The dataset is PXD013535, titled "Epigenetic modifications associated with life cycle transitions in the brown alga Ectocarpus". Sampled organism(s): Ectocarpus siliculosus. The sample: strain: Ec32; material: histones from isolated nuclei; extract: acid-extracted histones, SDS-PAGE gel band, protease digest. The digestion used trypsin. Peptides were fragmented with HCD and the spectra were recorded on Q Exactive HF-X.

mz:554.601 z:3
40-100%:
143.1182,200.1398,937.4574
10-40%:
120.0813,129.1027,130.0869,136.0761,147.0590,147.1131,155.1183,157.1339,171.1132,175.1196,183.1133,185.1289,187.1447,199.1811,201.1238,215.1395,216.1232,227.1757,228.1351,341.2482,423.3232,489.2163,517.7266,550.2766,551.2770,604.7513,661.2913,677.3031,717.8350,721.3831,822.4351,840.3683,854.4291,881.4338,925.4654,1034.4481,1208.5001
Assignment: NIILC[Propionamide]GHYEC[Carbamidomethyl]GGVR [probable]
Modified residues: propionamide on C5 and carbamidomethylation on C10; Theoretical neutral mass: 1660.7814 Da; Bond coverage: 8 of 13; Protein: carbonic anhydrase (Esi_0368_0022, D8LLJ1); Protein positions: 266-279; Measured neutral mass: 1660.781 Da; Order not shown by the fragments: N1-I2, E9-V13
What each peak is:
136.0761 immonium Y
175.1196 y(1)
200.1398 a(2)
228.1351 b(2)
489.2163 y(8)^2
517.7266 y(9)^2
604.7513 y(10)^2
661.2913 y(11)^2
677.3031 y(6)
717.8350 y(12)^2
822.4351 b(7)
840.3683 y(7)
1034.4481 y(9)
1208.5001 y(10)